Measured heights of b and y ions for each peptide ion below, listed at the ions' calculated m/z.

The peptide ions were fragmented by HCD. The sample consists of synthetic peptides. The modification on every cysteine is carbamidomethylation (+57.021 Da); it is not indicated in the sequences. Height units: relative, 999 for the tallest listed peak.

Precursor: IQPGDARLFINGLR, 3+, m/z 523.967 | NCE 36
175.119 90 y1
242.150 123 b2
345.224 17 y3
459.267 35 y4
494.806 10 y8²⁺
530.325 611 y9²⁺
572.352 30 y5
587.838 27 y10²⁺
616.349 94 y11²⁺
664.875 999 y12²⁺
719.420 41 y6
728.905 14 y13²⁺
832.504 64 y7

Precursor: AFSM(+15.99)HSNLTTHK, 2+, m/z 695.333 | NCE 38
147.113 528 y1
219.113 653 b2
284.172 999 y2
306.145 237 b3
385.219 554 y3
469.246 483 y8²⁺
486.267 156 y4
713.394 199 y6
800.426 803 y7
937.485 458 y8

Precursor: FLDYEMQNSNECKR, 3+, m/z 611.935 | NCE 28
175.119 44 y1
261.160 164 b2
303.214 10 y2
376.187 93 b3
454.206 14 y7²⁺
463.245 34 y3
518.235 30 y8²⁺
539.250 9 b4
583.756 144 y9²⁺
592.287 25 y4
648.277 152 y10²⁺
668.293 10 b5
706.330 37 y5
729.809 288 y11²⁺
787.322 999 y12²⁺
793.362 62 y6
843.864 190 y13²⁺
907.405 83 y7
1035.464 50 y8
1166.504 37 y9
1295.547 15 y10

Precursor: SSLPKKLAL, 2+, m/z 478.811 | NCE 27
132.102 85 y1
175.071 146 b2
203.139 112 y2
288.155 49 b3
316.223 8 y3
335.237 277 y6²⁺
377.745 9 b7²⁺
385.208 6 b4
391.779 304 y7²⁺
413.263 107 b8²⁺
435.295 110 y8²⁺
444.318 59 y4
572.413 46 y5
641.398 43 b6
669.466 999 y6
754.482 106 b7
782.550 71 y7
825.519 45 b8
869.582 7 y8

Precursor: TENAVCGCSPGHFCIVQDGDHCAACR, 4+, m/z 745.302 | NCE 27
175.119 25 y1
231.098 288 b2
345.140 187 b3
387.660 62 y6²⁺
416.178 294 b4
445.174 16 y7²⁺
473.685 122 y8²⁺
477.224 25 y4
515.246 68 b5
531.198 23 y9²⁺
637.254 42 y5
644.761 39 y11²⁺
667.282 86 y17³⁺
675.277 23 b6
696.293 80 y18³⁺
701.304 47 y12²⁺
732.298 21 b7
749.636 69 y19³⁺
768.644 359 y20³⁺
774.313 30 y6
781.318 30 b21³⁺
781.319 30 y13²⁺
821.987 999 y21³⁺
855.010 462 y22³⁺
878.689 135 y23³⁺
882.019 28 b24³⁺
916.703 206 y24³⁺
946.362 39 y8
1000.420 175 y17²⁺
1043.936 70 y18²⁺
1061.389 44 y9
1152.462 82 y20²⁺
1189.447 35 y10
1232.477 76 y21²⁺
1288.516 23 y11

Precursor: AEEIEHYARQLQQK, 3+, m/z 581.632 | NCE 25
147.113 25 y1
201.087 316 b2
275.171 21 y2
330.130 125 b3
436.259 24 y7²⁺
443.214 25 b4
517.791 58 y8²⁺
550.262 11 b9²⁺
586.320 195 y9²⁺
614.291 9 b10²⁺
650.841 371 y10²⁺
670.833 21 b11²⁺
707.383 423 y11²⁺
709.315 11 b6
734.863 68 b12²⁺
771.905 999 y12²⁺
798.892 64 b13²⁺
836.426 145 y13²⁺

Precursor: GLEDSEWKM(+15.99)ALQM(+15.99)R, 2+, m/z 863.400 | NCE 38
171.113 999 b2
175.119 487 y1
300.155 259 b3
322.154 144 y2
415.182 239 b4
450.213 205 y3
455.236 157 y7²⁺
502.214 186 b5
548.276 72 y8²⁺
563.297 178 y4
612.797 47 y9²⁺
631.257 162 b6
634.334 422 y5
817.336 134 b7
909.464 172 y7
945.431 70 b8
1095.544 104 y8